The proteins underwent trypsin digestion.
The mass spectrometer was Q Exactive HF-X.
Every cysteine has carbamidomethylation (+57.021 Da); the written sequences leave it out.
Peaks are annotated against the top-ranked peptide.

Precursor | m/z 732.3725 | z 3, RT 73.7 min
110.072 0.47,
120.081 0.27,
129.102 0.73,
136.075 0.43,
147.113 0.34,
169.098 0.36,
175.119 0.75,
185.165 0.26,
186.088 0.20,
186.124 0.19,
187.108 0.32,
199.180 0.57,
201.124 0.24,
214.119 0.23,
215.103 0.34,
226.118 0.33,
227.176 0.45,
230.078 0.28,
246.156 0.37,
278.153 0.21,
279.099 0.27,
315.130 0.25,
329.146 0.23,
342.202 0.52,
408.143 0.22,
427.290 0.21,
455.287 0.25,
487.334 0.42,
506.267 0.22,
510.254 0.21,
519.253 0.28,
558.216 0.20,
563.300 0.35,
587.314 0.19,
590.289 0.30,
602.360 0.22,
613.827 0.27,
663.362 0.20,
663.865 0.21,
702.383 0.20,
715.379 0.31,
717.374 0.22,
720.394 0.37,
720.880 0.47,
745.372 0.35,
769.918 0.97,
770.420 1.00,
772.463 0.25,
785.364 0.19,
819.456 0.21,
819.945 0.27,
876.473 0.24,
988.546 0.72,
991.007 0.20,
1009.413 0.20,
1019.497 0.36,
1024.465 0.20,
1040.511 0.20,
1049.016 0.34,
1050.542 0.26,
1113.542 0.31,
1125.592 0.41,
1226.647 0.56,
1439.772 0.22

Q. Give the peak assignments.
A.
  175.119 y1 +R
  487.334 y4 +ALK
  602.360 y5 +D
  772.463 y7 +AV
  988.546 y9 +SE
  1125.592 y10 +H
  563.300 y10^2
  1226.647 y11 +T
  613.827 y11^2
  663.362 y12^2 +V
  1439.772 y13 +N
  769.918 y14^2 +V
  819.456 y15^2 +V
  876.473 y16^2 +N
  991.007 y18^2 +ND
  215.103 b2 +VD
  329.146 b3 +N
  558.216 b5 +DN
  187.108 a2
  110.072 imm(H)
  663.865 y12^2 M+1
  770.420 y14^2 M+1

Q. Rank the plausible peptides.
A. VDNDNVVNVTHSEAVDALKR [very strong, 99%]

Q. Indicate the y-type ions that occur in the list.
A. y1, y4, y5, y7, y9, y10, y11, y12, y13, y14, y15, y16 and y18.

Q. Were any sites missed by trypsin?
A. Cleavage did not occur after K19; the total is 1.